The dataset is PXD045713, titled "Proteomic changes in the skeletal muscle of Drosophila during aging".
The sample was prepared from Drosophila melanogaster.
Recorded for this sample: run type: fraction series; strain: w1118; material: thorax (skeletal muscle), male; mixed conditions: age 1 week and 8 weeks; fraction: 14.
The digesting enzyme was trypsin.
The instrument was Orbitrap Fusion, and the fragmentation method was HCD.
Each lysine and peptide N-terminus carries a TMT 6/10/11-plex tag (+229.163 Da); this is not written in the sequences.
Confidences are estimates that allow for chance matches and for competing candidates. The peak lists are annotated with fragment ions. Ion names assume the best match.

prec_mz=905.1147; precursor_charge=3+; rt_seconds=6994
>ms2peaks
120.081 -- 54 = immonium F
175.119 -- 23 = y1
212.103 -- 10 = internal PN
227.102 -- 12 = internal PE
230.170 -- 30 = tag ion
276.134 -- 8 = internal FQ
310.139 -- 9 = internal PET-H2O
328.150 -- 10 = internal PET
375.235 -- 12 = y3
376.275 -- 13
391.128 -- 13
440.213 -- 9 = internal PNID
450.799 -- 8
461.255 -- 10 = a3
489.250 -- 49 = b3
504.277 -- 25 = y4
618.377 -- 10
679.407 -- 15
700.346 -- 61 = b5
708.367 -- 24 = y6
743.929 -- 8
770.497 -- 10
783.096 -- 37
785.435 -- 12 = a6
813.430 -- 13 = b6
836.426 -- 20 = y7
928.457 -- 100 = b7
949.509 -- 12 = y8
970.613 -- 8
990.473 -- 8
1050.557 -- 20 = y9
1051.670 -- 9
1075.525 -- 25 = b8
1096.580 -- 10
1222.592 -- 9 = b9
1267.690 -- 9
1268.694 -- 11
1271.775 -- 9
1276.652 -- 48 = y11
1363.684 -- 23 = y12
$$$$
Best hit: DGSPNIDFFQSPETLQGFESIR (99%)
PTMs: only the fixed ones; Formula: C118[13C]4H182N29[15N]O40; Monoisotopic mass: 2712.3234 Da; Mass error: -0.4 ppm; Explained intensity: 78%; Observed mass: 2712.322 Da; Residues the ladder does not order: D1-S3, P4-N5, P12-E13, G17-F18, S20-I21